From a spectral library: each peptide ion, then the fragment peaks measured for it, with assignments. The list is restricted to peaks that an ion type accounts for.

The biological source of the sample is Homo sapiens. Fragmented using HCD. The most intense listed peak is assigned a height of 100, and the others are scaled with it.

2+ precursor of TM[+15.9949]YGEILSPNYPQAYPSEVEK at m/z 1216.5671
#1 129.102   2.8 y1-H2O
#2 136.075   3.4 imm. Y
#3 147.113   4.3 y1
#4 185.092   3.4 b2-CH4SO
#5 212.103   2.9 int. PN
#6 231.079   2.7 b2-H2O
#7 249.090   32.9 b2
#8 258.144   2.7 y2-H2O
#9 276.156   5.0 y2
#10 283.110   2.5 int. M[+15.9949]Y-CO
#11 297.156   3.5 int. PQA
#12 300.155   3.5 int. GEI
#13 311.105   4.3 int. M[+15.9949]Y
#14 314.134   4.1 int. PSE
#15 350.134   12.4 int. YGE
#16 375.166   3.6 int. PNY
#17 375.223   7.5 y3
#18 412.153   12.8 b3
#19 413.202   4.8 int. PSEV
#20 451.165   3.0 b4-H2O
#21 460.218   6.5 int. YPQA
#22 462.196   3.9 int. SPNY
#23 463.218   9.7 int. YGEI
#24 469.173   8.1 b4
#25 497.170   9.5 int. M[+15.9949]YGE
#26 504.265   2.7 y4
#27 534.217   3.9 b5-CH4SO
#28 542.246   6.1 int. PSEVE
#29 570.223   5.8 a5
#30 580.207   15.6 b5-H2O
#31 591.296   4.2 y5
#32 598.217   34.6 b5
#33 647.303   7.1 y11-NH3 2+
#34 670.339   4.6 y6-H2O
#35 671.311   5.1 int. PNYPQA
#36 683.305   12.1 a6
#37 688.350   100.0 y6
#38 693.290   16.0 b6-H2O
#39 711.300   23.3 b6
#40 760.386   5.5 b7-CH4SO
#41 796.389   4.7 a7
#42 806.377   11.3 b7-H2O
#43 824.385   11.0 b7
#44 847.419   4.1 b8-CH4SO
#45 851.414   28.4 y7
#46 893.406   8.1 b8-H2O
#47 911.418   10.4 b8
#48 922.453   13.0 y8
#49 1050.512   2.4 y9
#50 1147.562   73.5 y10
#51 1267.566   2.9 b11-H2O
#52 1285.573   5.7 b11
#53 1310.627   11.4 y11
#54 1424.668   5.9 y12
#55 1504.703   5.1 y13-NH3
#56 1521.720   88.3 y13
#57 1590.735   2.5 y14-H2O
#58 1591.736   3.3 y14-NH3
#59 1608.751   53.3 y14
#60 1721.836   23.7 y15
#61 1834.922   5.2 y16
#62 1835.914   7.7 y16 isotope
Reliability: 99%

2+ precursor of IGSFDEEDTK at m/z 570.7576
#1 120.082   24.7 imm. F
#2 129.103   69.7 y1-H2O
#3 130.087   19.5 y1-NH3
#4 143.119   16.7 a2
#5 145.061   8.3 int. GS
#6 147.114   22.5 y1
#7 171.114   47.1 b2
#8 217.083   6.7 int. DT
#9 230.151   21.4 a3
#10 240.136   15.5 b3-H2O
#11 245.078   14.4 int. DE
#12 248.162   100.0 y2
#13 258.146   30.5 b3
#14 263.105   9.9 int. FD
#15 332.125   14.0 int. SFD-H2O
#16 350.138   7.1 int. SFD
#17 356.111   10.6 int. DEE-H2O
#18 363.188   28.2 y3
#19 374.121   12.0 int. DEE
#20 387.206   2.7 b4-H2O
#21 392.149   2.5 int. FDE
#22 407.159   6.6 int. GSFD
#23 489.151   7.8 int. DEED
#24 492.233   28.7 y4
#25 502.234   5.9 b5-H2O
#26 603.264   16.3 y5-H2O
#27 621.276   53.0 y5
#28 718.294   6.2 y6-H2O
#29 719.283   2.5 y6-NH3
#30 736.304   84.5 y6
#31 883.372   27.0 y7
#32 952.396   3.4 y8-H2O
#33 970.404   41.7 y8
#34 1009.419   23.1 y9-H2O
#35 1027.427   91.0 y9
Reliability: 99%